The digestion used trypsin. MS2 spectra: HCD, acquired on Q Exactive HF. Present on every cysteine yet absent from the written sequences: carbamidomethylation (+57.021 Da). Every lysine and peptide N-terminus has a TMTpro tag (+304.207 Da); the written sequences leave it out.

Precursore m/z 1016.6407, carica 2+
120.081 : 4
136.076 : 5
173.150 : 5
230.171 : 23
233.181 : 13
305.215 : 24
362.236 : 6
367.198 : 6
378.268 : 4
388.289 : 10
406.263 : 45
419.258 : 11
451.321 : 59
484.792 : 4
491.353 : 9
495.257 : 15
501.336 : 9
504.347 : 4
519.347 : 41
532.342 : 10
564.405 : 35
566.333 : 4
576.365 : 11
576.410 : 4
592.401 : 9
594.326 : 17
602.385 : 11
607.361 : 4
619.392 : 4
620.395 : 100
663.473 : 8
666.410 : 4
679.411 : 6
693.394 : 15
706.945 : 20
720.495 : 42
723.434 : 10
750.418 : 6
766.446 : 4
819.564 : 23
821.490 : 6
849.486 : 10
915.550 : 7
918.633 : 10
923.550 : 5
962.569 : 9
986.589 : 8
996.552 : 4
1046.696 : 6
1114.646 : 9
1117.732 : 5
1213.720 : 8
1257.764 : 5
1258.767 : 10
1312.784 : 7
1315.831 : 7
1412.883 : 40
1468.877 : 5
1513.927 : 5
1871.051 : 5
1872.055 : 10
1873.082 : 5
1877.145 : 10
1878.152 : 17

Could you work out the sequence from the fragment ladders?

With m/z 1016.6407 and charge 2+, the precursor has a neutral mass of 2031.267 Da.

y ions in order from the C-terminus, measured from water plus a proton (19.018):
y1 451.321: +432.303 = K(+304.21)
y2 564.405: +113.084 = L/I
y3 663.473: +99.068 = V
y4 720.495: +57.022 = G
y5 819.564: +99.069 = V
y6 918.633: +99.069 = V
y7 1046.696: +128.063 = Q
y8 1117.732: +71.036 = A
y10 1315.831: +198.099 = a gap, perhaps P + T
y11 1412.883: +97.052 = P
y12 1513.927: +101.044 = T
Interval from the last y ion to the full peptide (MH+): 518.35 = a gap, perhaps L/I + T, after taking off the terminal +304.21

The b ions, taken from the N-terminus, build up from a proton (1.007):
b1 406.263: +405.256 = T with the terminal +304.21
b2 519.347: +113.084 = L/I
b3 620.395: +101.048 = T
b? 915.550: +295.155 = a gap of unknown composition
b? 986.589: +71.039 = A
b? 1114.646: +128.057 = Q
b? 1213.720: +99.074 = V
b? 1312.784: +99.064 = V
b? 1468.877: +156.093 = a gap, perhaps R, or G + V
Step from the final b ion to the whole peptide (MH+ - H2O): 545.39 = a gap, perhaps K(+304.21) + L/I

Together the steps give TLTP[198.099 Da]AQVVGVLK, with each open stretch written as its mass. L is written for L/I.

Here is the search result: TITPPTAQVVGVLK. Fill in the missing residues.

PT accounts for the 198.099 gap (calc. 198.100).
Peptide mass: 2031.259 Da (calculated).

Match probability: 99%
What each peak is: 305.215 = cleaved tag, 367.198 = int(PPTA), 378.268 = a1, 406.263 = b1, 451.321 = y1, 491.353 = a2, 495.257 = int(PPTAQ), 501.336 = b2-H2O, 519.347 = b2, 564.405 = y2, 592.401 = a3, 594.326 = int(PPTAQV), 602.385 = b3-H2O, 620.395 = b3, 663.473 = y3, 706.945 = y11(2+), 720.495 = y4, 819.564 = y5, 915.550 = b6, 918.633 = y6, 986.589 = b7, 1046.696 = y7, 1114.646 = b8, 1117.732 = y8, 1213.720 = b9, 1312.784 = b10, 1315.831 = y10, 1412.883 = y11, 1468.877 = b12, 1513.927 = y12